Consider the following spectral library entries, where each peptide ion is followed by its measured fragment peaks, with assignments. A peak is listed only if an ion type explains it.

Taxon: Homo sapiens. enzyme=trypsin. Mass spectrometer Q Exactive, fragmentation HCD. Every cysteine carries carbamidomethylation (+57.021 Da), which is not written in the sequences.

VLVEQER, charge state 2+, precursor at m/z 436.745
[158.092, 6] (y1-NH3); [175.119, 21] (y1); [185.165, 57] (a2); [201.123, 6] (VE-CO internal); [213.160, 25] (b2); [229.117, 3] (VE internal); [240.098, 3] (EQ-H2O internal); [258.108, 3] (EQ internal)
[287.135, 3] (y2-NH3); [304.162, 3] (y2); [357.177, 2] (VEQ internal); [414.210, 2] (y3-H2O); [415.193, 4] (y3-NH3); [432.221, 17] (y3); [543.250, 5] (y4-H2O); [561.263, 33] (y4)
[643.309, 4] (y5-NH3); [660.331, 100] (y5); [773.415, 24] (y6)
Est. probability: 99%

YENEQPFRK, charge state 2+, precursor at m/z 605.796
[129.103, 3] (y1-H2O); [136.076, 100] (Imm-Y); [147.113, 3] (y1); [216.098, 7] (EN-CO internal); [226.082, 10] (EN-H2O internal); [240.098, 2] (EQ-H2O internal); [244.093, 17] (EN internal); [258.109, 2] (EQ internal)
[265.118, 71] (a2); [293.113, 37] (b2); [303.214, 9] (y2); [329.687, 4] (y5-NH3++); [354.141, 3] (NEQ-H2O internal); [372.152, 9] (NEQ internal); [393.714, 3] (y6-H2O++); [401.230, 7] (PFR internal)
[407.155, 12] (b3); [450.281, 4] (y3); [451.231, 3] (y7-NH3++); [459.743, 13] (y7++); [508.205, 3] (a4); [515.259, 6] (y8-H2O++); [524.265, 9] (y8++); [536.198, 10] (b4)
[547.336, 90] (y4); [597.286, 5] (parent-NH3++); [658.370, 8] (y5-NH3); [675.393, 32] (y5); [786.423, 4] (y6-H2O); [804.434, 20] (y6); [901.450, 16] (y7-NH3); [918.479, 59] (y7)
[1029.513, 3] (y8-H2O); [1030.499, 8] (y8-NH3); [1047.521, 15] (y8)
Est. probability: 99%

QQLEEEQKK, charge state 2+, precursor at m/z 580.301
[129.102, 52] (y1-H2O); [130.086, 17] (y1-NH3); [147.113, 25] (y1); [215.139, 5] (LE-CO internal); [239.114, 38] (b2-H2O); [240.098, 66] (b2-NH3); [241.080, 8] (EE-H2O internal); [243.134, 19] (LE internal)
[257.124, 17] (b2); [257.160, 8] (QK internal); [257.198, 6] (y2-H2O); [258.107, 6] (EQ internal); [259.091, 10] (EE internal); [275.208, 29] (y2); [352.198, 14] (b3-H2O); [353.181, 30] (b3-NH3)
[369.139, 5] (EEQ-H2O internal); [385.254, 10] (y3-H2O); [386.240, 13] (y3-NH3); [386.696, 6] (y6-H2O++); [387.152, 7] (EEQ internal); [403.266, 14] (y3); [452.244, 12] (y7++); [481.241, 12] (b4-H2O)
[482.227, 9] (b4-NH3); [507.262, 7] (y8-H2O++); [507.757, 7] (y8-NH3++); [514.299, 9] (y4-H2O); [532.309, 17] (y4); [571.296, 85] (parent-H2O++); [571.794, 100] (parent-NH3++); [610.285, 13] (b5-H2O)
[643.338, 9] (y5-H2O); [661.351, 40] (y5); [739.325, 21] (b6-H2O); [772.384, 17] (y6-H2O); [790.395, 52] (y6); [867.382, 18] (b7-H2O); [903.477, 53] (y7); [995.477, 8] (b8-H2O)
Est. probability: 99%